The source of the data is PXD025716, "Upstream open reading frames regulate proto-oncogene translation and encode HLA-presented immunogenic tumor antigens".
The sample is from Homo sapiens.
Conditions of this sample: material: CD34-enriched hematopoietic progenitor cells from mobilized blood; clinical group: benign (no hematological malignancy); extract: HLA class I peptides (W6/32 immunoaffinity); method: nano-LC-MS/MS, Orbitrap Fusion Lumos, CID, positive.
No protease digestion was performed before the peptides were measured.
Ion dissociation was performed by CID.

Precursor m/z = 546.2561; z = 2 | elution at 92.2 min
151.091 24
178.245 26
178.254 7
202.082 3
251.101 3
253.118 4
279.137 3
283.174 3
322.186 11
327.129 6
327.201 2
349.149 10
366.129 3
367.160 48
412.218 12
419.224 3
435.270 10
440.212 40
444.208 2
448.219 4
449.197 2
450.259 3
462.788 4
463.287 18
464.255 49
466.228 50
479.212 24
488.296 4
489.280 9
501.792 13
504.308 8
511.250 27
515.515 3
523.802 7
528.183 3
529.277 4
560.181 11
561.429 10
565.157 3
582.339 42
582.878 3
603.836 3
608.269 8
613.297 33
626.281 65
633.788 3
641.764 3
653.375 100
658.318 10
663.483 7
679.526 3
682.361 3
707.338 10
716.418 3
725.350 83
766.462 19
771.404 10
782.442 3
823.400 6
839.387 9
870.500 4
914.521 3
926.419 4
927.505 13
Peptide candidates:
1. SYDLFVNSF (firm, 99%)
PTMs: none | Molecular formula: C52H70N10O16 | Mass error: +0.5 ppm | Share of listed intensity explained: 40% | Bonds covered: 7 of 8 | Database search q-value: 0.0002 | Protein: Transmembrane protein 138 (TMEM138, Q9NPI0) | Residues: 19-27 | Species: Homo sapiens | Residues whose order the peaks leave open: S1-Y2
Annotated peaks: b6 at 725.350; b5 at 626.281; y4 at 466.228; y3 at 367.160; y5 at 613.297; b4 at 479.212; b6-H2O at 707.338; y3-H2O at 349.149; b7 at 839.387; b5-H2O at 608.269; y7-H2O at 823.400; b8 at 926.419; y4-H2O at 448.219; y2 at 253.118; b3 at 366.129; b2 at 251.101; y4-NH3 at 449.197